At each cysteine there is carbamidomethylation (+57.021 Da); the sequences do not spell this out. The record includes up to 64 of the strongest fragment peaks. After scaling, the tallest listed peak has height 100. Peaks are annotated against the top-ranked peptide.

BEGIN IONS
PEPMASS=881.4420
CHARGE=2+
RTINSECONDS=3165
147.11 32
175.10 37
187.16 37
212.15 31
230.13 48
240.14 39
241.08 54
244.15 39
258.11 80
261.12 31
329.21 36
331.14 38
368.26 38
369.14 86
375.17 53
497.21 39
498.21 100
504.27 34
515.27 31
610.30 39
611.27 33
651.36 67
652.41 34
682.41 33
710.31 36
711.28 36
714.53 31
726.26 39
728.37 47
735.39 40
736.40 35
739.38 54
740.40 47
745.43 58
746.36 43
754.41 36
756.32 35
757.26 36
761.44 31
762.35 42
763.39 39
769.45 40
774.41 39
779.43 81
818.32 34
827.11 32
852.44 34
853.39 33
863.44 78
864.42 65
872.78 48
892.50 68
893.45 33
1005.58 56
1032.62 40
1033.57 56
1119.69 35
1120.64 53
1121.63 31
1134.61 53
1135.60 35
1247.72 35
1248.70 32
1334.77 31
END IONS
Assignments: 147.11 [y1 +K], 261.12 [y2 +N], 375.17 [y3 +N], 504.27 [y4 +E], 651.36 [y5 +F], 779.43 [y6 +Q], 892.50 [y7 +I], 1005.58 [y8 +L], 1134.61 [y9 +E], 1247.72 [y10 +L], 258.11 [b2 +QE], 515.27 [b4 +QE], 757.26 [b6 +LE], 240.14 [b2-H2O], 241.08 [b2-NH3], 369.14 [b3-NH3], 497.21 [b4-H2O], 498.21 [b4-NH3], 610.30 [b5-H2O], 739.38 [b6-H2O], 852.44 [b7-H2O], 230.13 [a2], 872.78 [prec-H2O 2+], 652.41 [y5 isotope], 893.45 [y7 isotope], 1135.60 [y9 isotope], 1248.70 [y10 isotope]
Plausible peptides: {"QEQELELIQFENNK": "99%"}
Mods: none; Formula: C76H120N20O28; Mass error: +6.4 ppm; Bond coverage: 11 of 13; Protein match: ODAD1 central coiled coil region domain-containing protein (Tb07.10C21.340, Q582I1); Taxon: Trypanosoma brucei; Order not fixed by the main ion series: Q1-E2, Q3-E4

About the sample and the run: The sample was sourced from Trypanosoma brucei. Recorded for this sample: strain: procyclic form 29-13; material: mitochondrial extract; extract: streptavidin pulldown of biotinylated proteins; genotype: RESC6-TurboID, RESC14 RNAi. The digest was prepared with trypsin. Measured on Orbitrap Fusion Lumos (HCD). The fragment scans are low resolution (about ±0.5 m/z).